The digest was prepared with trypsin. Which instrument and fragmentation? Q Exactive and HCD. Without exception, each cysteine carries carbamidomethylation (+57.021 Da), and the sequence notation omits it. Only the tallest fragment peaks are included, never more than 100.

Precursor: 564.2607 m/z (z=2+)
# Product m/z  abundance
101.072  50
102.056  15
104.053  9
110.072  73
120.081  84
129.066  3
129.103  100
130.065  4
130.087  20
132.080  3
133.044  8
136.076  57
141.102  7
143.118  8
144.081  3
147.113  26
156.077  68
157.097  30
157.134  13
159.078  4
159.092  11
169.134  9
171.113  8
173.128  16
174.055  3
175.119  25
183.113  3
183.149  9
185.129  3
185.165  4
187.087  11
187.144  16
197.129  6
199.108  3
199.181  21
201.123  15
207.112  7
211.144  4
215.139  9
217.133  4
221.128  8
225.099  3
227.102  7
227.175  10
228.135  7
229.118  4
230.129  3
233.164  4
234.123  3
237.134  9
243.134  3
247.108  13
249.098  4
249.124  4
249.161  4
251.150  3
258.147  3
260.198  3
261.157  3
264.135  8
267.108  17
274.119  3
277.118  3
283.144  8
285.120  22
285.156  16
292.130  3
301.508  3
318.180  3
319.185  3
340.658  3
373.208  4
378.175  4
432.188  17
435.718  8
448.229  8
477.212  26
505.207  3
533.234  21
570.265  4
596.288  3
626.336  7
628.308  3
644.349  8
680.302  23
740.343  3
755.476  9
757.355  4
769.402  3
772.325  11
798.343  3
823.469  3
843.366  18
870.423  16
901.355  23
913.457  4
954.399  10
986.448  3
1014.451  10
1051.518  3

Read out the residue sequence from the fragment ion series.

Charge 2+ and m/z 564.2607 put the neutral mass of the precursor at 1126.507 Da.

y series (read from the C-terminus; start 19.018, water plus a proton):
y1 156.077: +137.059 = H
y2 285.120: +129.043 = E
y3 432.188: +147.068 = F
y4 533.234: +101.046 = T
y5 680.302: +147.068 = F
y6 843.366: +163.064 = Y
Mass difference, last y ion to MH+: 284.15 = a mass that would fit Q + R

b series | from N-terminus | start H+ (1.007):
b(n) 157.097: +156.090 = a mass that would fit R, or G + V
b(n) 285.156: +128.059 = Q

These steps get as far as <gap 156.090>QYFTFEH, leaving the gaps open.

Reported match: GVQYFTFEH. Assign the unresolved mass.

156.090 = GV (calculated 156.090)
The peptide's calculated mass is 1126.508 Da.

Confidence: 0.99
Annotated peaks: 156.077: y1, 285.120: y2, 432.188: y3, 533.234: y4, 680.302: y5, 340.658: y5^2, 843.366: y6, 157.097: b2, 285.156: b3, 267.108: y2-H2O, 954.399: y7-NH3, 477.212: y7-H2O^2, 129.103: a2, 221.128: internal FT-CO, 228.135: internal VQ, 249.124: internal FT, 264.135: internal QY-CO, 277.118: internal FE, 292.130: internal QY, 101.072: imm Q, 102.056: imm E, 110.072: imm H, 120.081: imm F, 136.076: imm Y